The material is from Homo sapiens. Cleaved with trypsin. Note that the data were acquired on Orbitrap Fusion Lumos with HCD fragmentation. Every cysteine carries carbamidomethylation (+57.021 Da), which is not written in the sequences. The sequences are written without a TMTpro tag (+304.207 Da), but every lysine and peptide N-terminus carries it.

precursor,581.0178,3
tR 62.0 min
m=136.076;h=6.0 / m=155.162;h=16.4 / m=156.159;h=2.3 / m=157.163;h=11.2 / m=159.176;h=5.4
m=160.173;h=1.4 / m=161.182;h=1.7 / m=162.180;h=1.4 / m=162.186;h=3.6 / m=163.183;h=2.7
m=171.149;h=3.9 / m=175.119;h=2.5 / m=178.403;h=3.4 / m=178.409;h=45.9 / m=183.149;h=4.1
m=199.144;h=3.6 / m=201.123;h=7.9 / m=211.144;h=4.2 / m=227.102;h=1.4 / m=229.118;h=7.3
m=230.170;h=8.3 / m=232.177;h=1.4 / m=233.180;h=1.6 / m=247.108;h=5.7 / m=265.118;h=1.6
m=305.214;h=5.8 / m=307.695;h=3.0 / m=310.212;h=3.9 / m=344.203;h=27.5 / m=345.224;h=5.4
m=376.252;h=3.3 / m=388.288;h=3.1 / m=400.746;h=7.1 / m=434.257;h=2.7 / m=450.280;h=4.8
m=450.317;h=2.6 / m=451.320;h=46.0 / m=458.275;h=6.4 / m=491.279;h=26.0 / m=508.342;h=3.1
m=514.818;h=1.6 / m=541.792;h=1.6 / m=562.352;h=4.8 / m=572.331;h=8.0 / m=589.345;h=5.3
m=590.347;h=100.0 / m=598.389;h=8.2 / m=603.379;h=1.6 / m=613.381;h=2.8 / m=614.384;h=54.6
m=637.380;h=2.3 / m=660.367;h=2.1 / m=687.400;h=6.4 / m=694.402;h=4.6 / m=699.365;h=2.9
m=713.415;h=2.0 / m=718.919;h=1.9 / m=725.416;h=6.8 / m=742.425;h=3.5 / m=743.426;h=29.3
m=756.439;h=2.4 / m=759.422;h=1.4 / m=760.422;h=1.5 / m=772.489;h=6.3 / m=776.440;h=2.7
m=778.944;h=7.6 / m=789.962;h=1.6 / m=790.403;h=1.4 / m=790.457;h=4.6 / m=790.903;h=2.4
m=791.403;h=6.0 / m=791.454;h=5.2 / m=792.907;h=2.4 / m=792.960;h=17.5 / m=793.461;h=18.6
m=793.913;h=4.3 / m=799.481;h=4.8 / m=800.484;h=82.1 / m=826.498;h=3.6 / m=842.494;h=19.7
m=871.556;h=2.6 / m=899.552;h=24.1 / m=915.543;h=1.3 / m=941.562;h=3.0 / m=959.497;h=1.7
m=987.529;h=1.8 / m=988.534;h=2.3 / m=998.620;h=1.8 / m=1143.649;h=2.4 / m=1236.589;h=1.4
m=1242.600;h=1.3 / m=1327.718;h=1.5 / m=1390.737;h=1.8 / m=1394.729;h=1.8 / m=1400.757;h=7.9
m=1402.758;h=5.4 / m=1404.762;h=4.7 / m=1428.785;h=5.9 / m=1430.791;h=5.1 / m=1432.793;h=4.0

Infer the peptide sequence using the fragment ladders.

Neutral precursor mass: 1740.032 Da, from m/z 581.0178 at charge 3+.

y-ion ladder, read starting at the C-terminus, from H2O plus a proton (19.018):
y1 451.320: +432.302 = K(+304.21)
y2 614.384: +163.064 = Y
y3 743.426: +129.042 = E
y4 842.494: +99.068 = V
y5 941.562: +99.068 = V
Remainder from the last y ion to MH+: 799.48 = unidentified residues

We read the b series from the N-terminus, starting from a proton (1.007):
b1 376.252: +375.245 = A with the terminal +304.21
b2 491.279: +115.027 = D
b3 590.347: +99.068 = V
b4 687.400: +97.053 = P
b5 800.484: +113.084 = L/I
b6 899.552: +99.068 = V
b7 998.620: +99.068 = V
Going from the last b ion to the whole peptide (MH+ minus water): 724.41 = unidentified residues

Result: ADVPLVVEYK, 1740.032 Da (calculated). Telling L from I takes more than these masses.

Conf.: secure, 99%
Fragment assignments: 136.08 -> imm Y, 171.15 -> internal VV-CO, 183.15 -> internal PL-CO, 199.14 -> internal VV, 201.12 -> internal VE-CO, 211.14 -> internal PL, 229.12 -> internal VE, 305.21 -> intact tag, 307.70 -> y2²⁺, 310.21 -> internal VPL, 376.25 -> b1, 451.32 -> y1, 491.28 -> b2, 562.35 -> a3, 572.33 -> b3-H2O, 590.35 -> b3, 614.38 -> y2, 687.40 -> b4, 725.42 -> y3-H2O, 743.43 -> y3, 772.49 -> a5, 800.48 -> b5, 842.49 -> y4, 871.56 -> a6, 899.55 -> b6, 941.56 -> y5, 998.62 -> b7